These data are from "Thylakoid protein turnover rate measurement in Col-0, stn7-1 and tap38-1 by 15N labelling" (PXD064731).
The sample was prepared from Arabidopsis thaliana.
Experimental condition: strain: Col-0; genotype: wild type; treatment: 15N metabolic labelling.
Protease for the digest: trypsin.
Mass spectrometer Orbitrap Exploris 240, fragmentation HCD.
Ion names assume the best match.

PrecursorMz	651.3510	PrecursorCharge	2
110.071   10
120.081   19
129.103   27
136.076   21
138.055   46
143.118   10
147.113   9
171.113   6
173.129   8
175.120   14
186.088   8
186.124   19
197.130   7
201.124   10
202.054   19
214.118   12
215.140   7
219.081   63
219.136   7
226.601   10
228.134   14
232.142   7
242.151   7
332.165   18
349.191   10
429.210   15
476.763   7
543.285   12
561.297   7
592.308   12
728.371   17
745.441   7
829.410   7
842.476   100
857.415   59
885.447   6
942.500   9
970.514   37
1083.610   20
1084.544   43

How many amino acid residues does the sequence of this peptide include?
Residue count: 12.

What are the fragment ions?
y1 +R (175.120), y2 +G (232.142), y5 +VTE (561.297), y8 +PAL (842.476), y10 +IQ (1083.610), b2 +AM(ox) (219.081), b3 +I (332.165), y5-H2O (543.285), y9-H2O(2+) (476.763)

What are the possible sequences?
* AM(ox)IQPALVTEGR, probability 99%

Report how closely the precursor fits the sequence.
Computed m/z 651.3477, giving +5.0 ppm error.

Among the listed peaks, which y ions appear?
y1, y2, y5, y8 and y10.

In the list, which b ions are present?
b2 and b3.

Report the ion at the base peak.
Peak at m/z 842.476, assigned y8: the last 8 residues (PALVTEGR), charge 1+.